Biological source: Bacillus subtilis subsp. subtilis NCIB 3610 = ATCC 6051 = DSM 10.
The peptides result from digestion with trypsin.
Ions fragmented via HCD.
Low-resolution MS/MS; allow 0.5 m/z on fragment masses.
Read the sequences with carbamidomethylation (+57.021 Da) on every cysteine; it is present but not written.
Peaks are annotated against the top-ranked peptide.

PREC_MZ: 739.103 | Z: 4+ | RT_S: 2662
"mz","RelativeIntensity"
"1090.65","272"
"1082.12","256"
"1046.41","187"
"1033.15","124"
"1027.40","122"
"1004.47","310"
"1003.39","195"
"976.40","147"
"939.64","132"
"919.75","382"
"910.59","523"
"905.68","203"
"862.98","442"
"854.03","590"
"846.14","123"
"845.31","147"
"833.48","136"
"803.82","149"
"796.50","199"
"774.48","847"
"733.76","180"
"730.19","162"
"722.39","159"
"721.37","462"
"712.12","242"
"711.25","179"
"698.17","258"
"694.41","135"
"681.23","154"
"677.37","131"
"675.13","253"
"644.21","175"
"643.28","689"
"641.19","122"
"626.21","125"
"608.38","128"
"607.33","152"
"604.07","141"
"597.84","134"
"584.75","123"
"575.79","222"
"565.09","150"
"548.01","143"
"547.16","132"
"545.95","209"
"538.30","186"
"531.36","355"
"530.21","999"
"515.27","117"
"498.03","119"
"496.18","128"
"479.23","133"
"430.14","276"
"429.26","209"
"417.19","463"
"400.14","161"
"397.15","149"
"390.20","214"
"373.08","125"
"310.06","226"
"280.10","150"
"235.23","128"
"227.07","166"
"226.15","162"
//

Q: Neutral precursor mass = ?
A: Computed: 2952.383 Da. Method: (m/z − 1.00728) × 4.

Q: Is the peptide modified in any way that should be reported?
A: No, none.

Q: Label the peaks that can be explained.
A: 417.19 (y3), 530.21 (y4), 643.28 (y5), 774.48 (y6), 845.31 (y7), 1003.39 (y9), 694.41 (y13++), 373.08 (b4), 641.19 (b6), 712.12 (b7), 862.98 (b16++), 919.75 (b17++), 1004.47 (b19++), 1090.65 (b21++), 400.14 (y3-NH3), 910.59 (b17-H2O++), 531.36 (y4 isotope), 644.21 (y5 isotope)

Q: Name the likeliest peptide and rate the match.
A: VDGTMHACGHDFHTASIIGTAMLLNQR - confident, 99%

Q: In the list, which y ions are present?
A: y3, y4, y5, y6, y7, y9 and y13.